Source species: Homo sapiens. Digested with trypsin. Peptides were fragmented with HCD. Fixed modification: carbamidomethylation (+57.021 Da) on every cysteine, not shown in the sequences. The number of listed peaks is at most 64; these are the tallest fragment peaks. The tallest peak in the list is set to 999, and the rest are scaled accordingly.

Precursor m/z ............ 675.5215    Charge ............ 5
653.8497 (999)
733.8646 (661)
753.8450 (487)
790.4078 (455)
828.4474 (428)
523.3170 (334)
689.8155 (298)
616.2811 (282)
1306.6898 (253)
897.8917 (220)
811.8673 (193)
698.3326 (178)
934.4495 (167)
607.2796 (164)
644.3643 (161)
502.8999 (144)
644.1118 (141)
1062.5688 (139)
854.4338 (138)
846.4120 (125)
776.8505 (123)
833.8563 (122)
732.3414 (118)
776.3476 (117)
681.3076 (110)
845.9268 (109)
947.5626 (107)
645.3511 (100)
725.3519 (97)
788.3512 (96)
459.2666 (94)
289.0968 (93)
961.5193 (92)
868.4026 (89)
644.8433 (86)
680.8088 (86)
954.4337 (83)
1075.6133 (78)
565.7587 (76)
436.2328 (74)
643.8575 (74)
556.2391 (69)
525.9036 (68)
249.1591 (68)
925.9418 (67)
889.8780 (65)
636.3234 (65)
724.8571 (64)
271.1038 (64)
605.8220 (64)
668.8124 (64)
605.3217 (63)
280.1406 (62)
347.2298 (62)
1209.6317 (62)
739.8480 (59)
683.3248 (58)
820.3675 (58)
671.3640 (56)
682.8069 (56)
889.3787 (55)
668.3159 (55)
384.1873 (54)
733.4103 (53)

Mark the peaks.
280.1406 b2
289.0968 internal QC
347.2298 y3
436.2328 y11^3
502.8999 b12^3
556.2391 b13^3
565.7587 b9^2
605.3217 y10^2
605.8220 y10^2 13C
607.2796 b10-H2O^2
616.2811 b10^2
644.8433 y11-H2O^2
645.3511 y11-H2O^2 13C
653.8497 y11^2
680.8088 b11-H2O^2
681.3076 b11-NH3^2
689.8155 b11^2
724.8571 y12-H2O^2
725.3519 y12-NH3^2
733.8646 y12^2
753.8450 b12^2
788.3512 b6
790.4078 y13^2
833.8563 b13^2
845.9268 y14-NH3^2
854.4338 y14^2
889.3787 b14-NH3^2
889.8780 b14-NH3^2 13C
897.8917 b14^2
925.9418 y15-NH3^2
934.4495 y15^2
954.4337 b15^2
961.5193 y8
1062.5688 y9
1209.6317 y10
1306.6898 y11

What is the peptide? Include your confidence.
(+43.01)-VHQHQDRGETFQCQLCPFTSSRHFSLK
Certainty: firm

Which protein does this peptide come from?
Zinc finger protein 827 (ZNF827, Q17R98), residues 423 to 449.